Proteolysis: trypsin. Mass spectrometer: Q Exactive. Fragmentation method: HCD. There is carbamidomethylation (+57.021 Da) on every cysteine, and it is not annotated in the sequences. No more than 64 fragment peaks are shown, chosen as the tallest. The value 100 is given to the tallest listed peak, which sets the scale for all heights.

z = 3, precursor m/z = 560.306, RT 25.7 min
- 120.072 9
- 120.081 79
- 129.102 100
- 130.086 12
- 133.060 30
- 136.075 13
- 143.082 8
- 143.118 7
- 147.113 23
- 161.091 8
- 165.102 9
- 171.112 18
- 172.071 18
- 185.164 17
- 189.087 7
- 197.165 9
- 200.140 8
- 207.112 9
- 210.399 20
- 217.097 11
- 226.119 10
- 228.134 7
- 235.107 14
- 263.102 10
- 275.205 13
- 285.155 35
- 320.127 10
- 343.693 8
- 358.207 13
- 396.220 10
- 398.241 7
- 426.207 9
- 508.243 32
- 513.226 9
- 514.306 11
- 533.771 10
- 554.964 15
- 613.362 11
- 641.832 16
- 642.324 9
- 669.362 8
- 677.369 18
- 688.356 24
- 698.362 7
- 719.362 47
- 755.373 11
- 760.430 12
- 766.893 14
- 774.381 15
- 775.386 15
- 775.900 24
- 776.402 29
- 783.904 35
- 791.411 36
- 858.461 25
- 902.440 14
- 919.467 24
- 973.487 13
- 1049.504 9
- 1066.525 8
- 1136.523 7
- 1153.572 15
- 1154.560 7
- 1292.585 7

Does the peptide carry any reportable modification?
No modification to report.

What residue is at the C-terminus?
It is lysine (K).

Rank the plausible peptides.
KIGNLSFQNYRPNK
Match confidence: 0.99
Not ruled out: none found

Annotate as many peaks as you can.
147.113 (y1), 358.207 (y3), 514.306 (y4), 677.369 (y5), 791.411 (y6), 919.467 (y7), 1066.525 (y8), 533.771 (y8²⁺), 1153.572 (y9), 719.362 (y12²⁺), 775.900 (y13²⁺), 613.362 (b6), 760.430 (b7), 766.893 (b13²⁺), 129.102 (y1-H2O), 130.086 (y1-NH3), 774.381 (y6-NH3), 902.440 (y7-NH3), 1049.504 (y8-NH3), 396.220 (b4-NH3), 285.155 (int. IGN), 120.081 (immonium F), 136.075 (immonium Y), 776.402 (y13²⁺ 13C)

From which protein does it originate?
Cytochrome f (petA, P56771), residues 131 to 144; number of other genes with the same peptide: 1.

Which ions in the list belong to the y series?
y1, y3, y4, y5, y6, y7, y8, y9, y12 and y13.